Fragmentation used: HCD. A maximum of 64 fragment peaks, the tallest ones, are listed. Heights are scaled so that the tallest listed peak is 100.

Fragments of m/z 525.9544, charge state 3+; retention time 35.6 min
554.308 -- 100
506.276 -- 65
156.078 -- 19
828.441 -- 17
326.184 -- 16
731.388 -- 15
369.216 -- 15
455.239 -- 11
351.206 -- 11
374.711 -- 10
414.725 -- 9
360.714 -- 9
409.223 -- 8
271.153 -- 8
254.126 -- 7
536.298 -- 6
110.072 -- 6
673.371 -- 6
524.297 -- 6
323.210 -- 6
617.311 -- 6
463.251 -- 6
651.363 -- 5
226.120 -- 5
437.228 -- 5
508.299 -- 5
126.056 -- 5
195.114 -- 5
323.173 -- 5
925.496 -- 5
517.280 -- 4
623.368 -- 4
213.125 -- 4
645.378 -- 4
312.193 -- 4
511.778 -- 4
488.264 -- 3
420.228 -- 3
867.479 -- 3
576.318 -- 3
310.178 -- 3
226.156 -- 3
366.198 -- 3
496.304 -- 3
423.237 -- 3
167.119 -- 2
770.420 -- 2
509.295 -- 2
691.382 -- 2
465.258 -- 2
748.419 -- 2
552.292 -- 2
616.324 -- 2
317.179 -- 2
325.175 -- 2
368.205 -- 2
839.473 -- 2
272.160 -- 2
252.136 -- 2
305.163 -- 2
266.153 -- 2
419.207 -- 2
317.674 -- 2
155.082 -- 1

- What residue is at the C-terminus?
  Histidine, i.e. H.

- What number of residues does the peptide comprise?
  It contains 15 residues.

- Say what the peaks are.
  156.078 y1+; 409.223 y4+; 506.276 y5+; 317.674 y6++; 731.388 y7+; 366.198 y7++; 828.441 y8+; 414.725 y8++; 925.496 y9+; 463.251 y9++; 511.778 y10++; 271.153 b2+; 368.205 b3+; 455.239 b4+; 554.308 b5+; 651.363 b6+; 326.184 b6++; 748.419 b7+; 374.711 b7++; 423.237 b8++; 617.311 y6-NH3+; 254.126 b2-NH3+; 437.228 b4-H2O+; 536.298 b5-H2O+; 317.179 b6-H2O++; 623.368 a6+; 155.082 internal PG; 167.119 internal PP-CO; 195.114 internal PP; 226.120 internal PQ; 252.136 internal PPG; 323.173 internal PPQ; 351.206 internal PPGV; 420.228 internal PPPQ; 517.280 internal PPPPQ; 576.318 internal PQPPGV; 110.072 H immonium

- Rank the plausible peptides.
  NRPSVPPPPQPPGVH (confident, 99%)

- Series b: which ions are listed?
  b2, b3, b4, b5, b6, b7 and b8.

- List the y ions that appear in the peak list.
  y1, y4, y5, y6, y7, y8, y9 and y10.

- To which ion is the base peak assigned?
  The peak at m/z 554.308 comes from b5+, that is, the first 5 residues (NRPSV), charge 1+.

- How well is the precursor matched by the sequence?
  The m/z calculates to 525.9512, so the error is +6.1 ppm.